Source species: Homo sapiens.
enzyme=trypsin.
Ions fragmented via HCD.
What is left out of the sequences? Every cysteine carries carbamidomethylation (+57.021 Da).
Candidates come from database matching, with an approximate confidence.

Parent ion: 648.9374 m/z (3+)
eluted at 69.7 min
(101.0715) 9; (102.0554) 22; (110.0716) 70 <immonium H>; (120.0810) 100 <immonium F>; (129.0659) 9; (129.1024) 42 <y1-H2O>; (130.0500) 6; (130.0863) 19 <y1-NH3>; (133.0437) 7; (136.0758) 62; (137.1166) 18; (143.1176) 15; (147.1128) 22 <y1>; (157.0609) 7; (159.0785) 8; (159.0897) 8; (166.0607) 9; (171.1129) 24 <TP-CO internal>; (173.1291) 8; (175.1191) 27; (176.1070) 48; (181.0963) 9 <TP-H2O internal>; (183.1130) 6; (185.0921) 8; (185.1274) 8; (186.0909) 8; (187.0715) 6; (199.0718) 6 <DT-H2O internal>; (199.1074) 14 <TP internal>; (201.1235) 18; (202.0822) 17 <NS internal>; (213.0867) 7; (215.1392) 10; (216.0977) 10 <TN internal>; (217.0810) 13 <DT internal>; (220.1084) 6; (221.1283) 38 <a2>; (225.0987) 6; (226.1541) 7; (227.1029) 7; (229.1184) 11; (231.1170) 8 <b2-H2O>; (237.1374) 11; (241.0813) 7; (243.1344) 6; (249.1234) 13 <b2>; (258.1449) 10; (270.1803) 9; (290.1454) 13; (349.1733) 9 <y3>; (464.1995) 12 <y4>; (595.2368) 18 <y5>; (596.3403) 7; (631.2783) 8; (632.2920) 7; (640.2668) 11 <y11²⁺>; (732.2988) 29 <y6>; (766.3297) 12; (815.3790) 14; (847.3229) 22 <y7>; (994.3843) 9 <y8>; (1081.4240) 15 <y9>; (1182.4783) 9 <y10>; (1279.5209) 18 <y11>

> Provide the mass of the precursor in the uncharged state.
With 1.00728 as the proton mass, (m/z − 1.00728) × 3 = 1943.790 Da.

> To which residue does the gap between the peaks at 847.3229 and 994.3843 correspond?
The gap comes to 147.0614. The residue that fits is phenylalanine (F), residue mass 147.0684.

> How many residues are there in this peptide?
Number of residues: 17.

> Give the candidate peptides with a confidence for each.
{"FTNSDTPTSFN(deam)HMDSDK": "very high, 99%"}

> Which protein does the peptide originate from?
Torsin-1A-interacting protein 2 (TOR1AIP2, Q8NFQ8), residues 426 to 442.

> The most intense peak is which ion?
m/z 120.0810 is due to immonium F, that is, the immonium ion of phenylalanine.